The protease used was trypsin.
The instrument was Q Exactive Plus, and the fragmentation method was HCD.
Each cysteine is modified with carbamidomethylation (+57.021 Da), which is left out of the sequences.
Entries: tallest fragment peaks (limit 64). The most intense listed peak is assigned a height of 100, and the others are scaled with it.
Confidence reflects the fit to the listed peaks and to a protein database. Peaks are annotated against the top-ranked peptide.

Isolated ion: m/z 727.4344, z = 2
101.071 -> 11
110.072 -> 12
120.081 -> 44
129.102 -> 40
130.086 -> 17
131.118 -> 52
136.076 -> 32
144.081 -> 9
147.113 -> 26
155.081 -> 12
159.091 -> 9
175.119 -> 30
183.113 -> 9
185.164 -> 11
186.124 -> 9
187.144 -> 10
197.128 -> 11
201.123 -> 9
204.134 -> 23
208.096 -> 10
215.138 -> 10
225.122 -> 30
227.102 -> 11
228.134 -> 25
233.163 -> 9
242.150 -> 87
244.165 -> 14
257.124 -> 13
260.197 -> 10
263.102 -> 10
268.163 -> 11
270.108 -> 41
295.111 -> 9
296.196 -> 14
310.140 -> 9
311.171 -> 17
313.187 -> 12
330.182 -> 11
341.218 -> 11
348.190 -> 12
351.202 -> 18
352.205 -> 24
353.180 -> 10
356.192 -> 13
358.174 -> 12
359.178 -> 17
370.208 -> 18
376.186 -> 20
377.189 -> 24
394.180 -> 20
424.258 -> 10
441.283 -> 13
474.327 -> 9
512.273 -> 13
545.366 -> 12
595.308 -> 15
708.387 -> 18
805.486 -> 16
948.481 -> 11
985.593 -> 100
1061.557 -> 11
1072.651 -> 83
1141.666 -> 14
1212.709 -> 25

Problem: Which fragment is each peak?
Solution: 147.11: y1; 260.20: y2; 474.33: y4; 545.37: y5; 985.59: y9; 1212.71: y12; 242.15: b2; 313.19: b3; 370.21: b4; 129.10: y1-H2O; 130.09: y1-NH3; 225.12: b2-NH3; 353.18: b4-NH3; 228.13: AGV internal; 257.12: QAG internal; 356.19: QAGV internal; 512.27: PETIA internal; 101.07: immonium Q

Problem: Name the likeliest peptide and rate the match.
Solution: LQAGVPETIATLLK (prob. 0.99)

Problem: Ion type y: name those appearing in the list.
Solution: y1, y2, y4, y5, y9 and y12.

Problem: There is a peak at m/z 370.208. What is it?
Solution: That's b4 at m/z 370.208, in other words the first 4 residues (LQAG), charge 1+.

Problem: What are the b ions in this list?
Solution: b2, b3 and b4.